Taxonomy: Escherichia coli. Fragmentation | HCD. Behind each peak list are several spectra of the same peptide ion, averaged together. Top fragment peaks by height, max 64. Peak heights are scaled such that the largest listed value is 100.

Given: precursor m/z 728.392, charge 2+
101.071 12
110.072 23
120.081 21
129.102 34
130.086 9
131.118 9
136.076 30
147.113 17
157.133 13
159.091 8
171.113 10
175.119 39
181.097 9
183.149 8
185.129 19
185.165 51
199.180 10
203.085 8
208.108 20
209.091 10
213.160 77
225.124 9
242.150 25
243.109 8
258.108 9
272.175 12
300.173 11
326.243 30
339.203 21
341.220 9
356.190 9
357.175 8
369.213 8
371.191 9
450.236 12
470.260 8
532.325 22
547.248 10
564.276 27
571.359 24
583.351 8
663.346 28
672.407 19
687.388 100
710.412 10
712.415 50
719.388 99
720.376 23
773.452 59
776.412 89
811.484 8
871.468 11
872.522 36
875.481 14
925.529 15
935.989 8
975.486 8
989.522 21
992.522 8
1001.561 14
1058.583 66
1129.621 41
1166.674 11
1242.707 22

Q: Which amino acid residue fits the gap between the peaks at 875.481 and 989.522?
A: Observed difference: 114.041. Matching residue: asparagine (N). Residue mass: 114.043.

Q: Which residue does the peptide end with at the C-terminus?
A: Residue: arginine (R).

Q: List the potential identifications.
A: QPLQNVPM(ox)PFLR
Confidence: secure

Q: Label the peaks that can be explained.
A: 719.388 (prec-H2O²⁺), 776.412 (y6), 712.415 (y6-CH4SO), 175.119 (y1), 663.346 (b6-NH3), 564.276 (b5-NH3), 532.325 (y4), 339.203 (b3), 120.081 (imm(F)), 989.522 (y8), 208.108 (b2-H2O), 925.529 (y8-CH4SO), 875.481 (y7), 450.236 (b4-NH3), 101.071 (a1), 1166.674 (y10-CH4SO), 209.091 (b2-NH3), 356.190 (internal LQN), 811.484 (y7-CH4SO)

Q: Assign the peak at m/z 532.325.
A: The annotation at m/z 532.325 is y4, which stands for the last 4 residues (PFLR), charge 1+.

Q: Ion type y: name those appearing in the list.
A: y1, y4, y6, y7 and y8.